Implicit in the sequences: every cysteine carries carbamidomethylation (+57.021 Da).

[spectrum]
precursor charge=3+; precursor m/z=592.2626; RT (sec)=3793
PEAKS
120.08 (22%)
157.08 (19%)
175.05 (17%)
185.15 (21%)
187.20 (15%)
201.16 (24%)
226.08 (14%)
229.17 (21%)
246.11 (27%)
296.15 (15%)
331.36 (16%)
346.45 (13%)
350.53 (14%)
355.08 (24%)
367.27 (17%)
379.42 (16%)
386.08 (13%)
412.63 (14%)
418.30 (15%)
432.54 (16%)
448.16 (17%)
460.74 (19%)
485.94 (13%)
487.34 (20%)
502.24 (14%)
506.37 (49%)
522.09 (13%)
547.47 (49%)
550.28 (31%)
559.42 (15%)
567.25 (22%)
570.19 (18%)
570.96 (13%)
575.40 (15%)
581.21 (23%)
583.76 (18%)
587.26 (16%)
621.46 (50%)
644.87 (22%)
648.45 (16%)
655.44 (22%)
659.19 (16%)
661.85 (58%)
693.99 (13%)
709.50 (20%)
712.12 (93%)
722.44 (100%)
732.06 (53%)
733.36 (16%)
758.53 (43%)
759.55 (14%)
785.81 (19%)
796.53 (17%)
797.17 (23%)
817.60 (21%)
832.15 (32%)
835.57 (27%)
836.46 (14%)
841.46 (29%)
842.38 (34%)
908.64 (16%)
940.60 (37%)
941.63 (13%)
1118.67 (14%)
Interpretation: DADAHMEAVLTDEMAR (0.99)
Chemical formula: C71H115N21O28S2
Precursor error: -0.1 ppm
Bond coverage: 8 of 15
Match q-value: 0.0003
Residues whose order the peaks leave open: D1-A2, D3-A8, E13-M14
Peak identities: y1 175.05, b2 187.20, y2-NH3 229.17, y2 246.11, y4 506.37, y5 621.46, y6 722.44, y7-H2O 817.60, y7 835.57, y7 isotope 836.46, b8 841.46, b9 940.60, b9 isotope 941.63

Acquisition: Sampled organism(s): Methylorubrum extorquens PA1. Experimental condition: strain: PA1; material: bacterial cells. The peptides result from digestion with trypsin. The mass spectrometer used was Orbitrap Fusion, with HCD as the fragmentation method. Fragments were measured at unit resolution, so match them within 0.5 m/z.